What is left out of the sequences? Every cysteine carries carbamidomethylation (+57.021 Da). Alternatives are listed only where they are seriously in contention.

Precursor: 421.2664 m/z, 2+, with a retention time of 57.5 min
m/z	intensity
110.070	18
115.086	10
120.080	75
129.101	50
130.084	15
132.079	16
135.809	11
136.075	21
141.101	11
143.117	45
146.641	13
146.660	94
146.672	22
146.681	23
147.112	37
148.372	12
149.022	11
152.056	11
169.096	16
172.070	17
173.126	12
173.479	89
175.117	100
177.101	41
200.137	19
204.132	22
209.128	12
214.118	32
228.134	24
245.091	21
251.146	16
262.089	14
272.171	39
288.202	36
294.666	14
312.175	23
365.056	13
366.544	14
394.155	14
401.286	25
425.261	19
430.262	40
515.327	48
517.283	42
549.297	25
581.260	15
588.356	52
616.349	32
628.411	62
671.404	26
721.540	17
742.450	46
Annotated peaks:
175.117  y1
288.202  y2
401.286  y3
515.327  y4
628.411  y5
742.450  y6
214.118  b2
Peptide: VNLNILR, probability 99%
Calculated monoisotopic mass: 840.5181 Da; Intensity explained: 23%; Backbone bonds with an ion: 6 of 6; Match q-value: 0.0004; Protein match: Vacuolar protein sorting-associated protein 33A (H4Q32_002222, A0ABQ8MMM9); Location: 10-16

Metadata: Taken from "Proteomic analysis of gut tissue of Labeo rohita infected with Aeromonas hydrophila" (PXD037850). The sample material stems from Labeo rohita. SDS lysis, FASP trypsin digestion, C18 tip cleanup; 1 ug peptides on Easy-nLC 1200 with Orbitrap Fusion, 120 min gradient, DDA, label-free quantification. Recorded for this sample: material: intestine tissue; treatment: vehicle (PBS injection); time: 48 hours post infection. The digesting enzyme was trypsin. Spectra were recorded on Orbitrap Fusion using HCD fragmentation.